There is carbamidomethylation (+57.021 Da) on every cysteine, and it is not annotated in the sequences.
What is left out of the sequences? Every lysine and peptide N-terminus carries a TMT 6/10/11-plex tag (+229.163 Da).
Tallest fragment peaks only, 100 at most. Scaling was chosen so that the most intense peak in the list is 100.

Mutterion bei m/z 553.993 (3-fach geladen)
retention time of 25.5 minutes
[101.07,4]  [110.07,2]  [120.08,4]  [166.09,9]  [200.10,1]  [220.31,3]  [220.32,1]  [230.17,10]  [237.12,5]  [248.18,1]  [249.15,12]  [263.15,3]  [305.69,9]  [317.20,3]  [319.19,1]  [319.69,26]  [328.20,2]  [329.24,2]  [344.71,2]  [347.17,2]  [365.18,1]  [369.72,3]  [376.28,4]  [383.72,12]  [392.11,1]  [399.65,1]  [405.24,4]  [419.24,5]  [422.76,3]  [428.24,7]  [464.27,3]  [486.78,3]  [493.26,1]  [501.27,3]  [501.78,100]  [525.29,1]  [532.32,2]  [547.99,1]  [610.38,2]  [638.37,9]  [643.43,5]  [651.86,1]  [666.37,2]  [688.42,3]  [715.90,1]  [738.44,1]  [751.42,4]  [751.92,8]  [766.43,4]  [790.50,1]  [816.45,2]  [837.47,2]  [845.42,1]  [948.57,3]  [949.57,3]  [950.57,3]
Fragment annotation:
- y(1), 376.28
- y(4), 688.42
- y(4)²⁺, 344.71
- y(5)²⁺, 422.76
- y(10)²⁺, 666.37
- b(1), 329.24
- b(6), 816.45
- b(7)²⁺, 486.78
- parent-H2O³⁺, 547.99
- whole tag, 230.17
Leading candidate: VMAGLDRPTNK (highly likely)
Calculated mass: 1658.9544 Da
Matched intensity: 10%
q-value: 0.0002
Source protein: ABC transporter (DQK91_16805, A0A6P1ZCE5)
Protein's organism: Oceanidesulfovibrio marinus
Neutral mass: 1658.957 Da
Residues whose order the peaks leave open: M2-D6, P8-N10

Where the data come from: The sample analysed here came from Oceanidesulfovibrio marinus. Conditions of this sample: run type: fraction series; strain: CS1; material: cells. Digestion: trypsin. Spectra from Q Exactive Plus, fragmentation method HCD.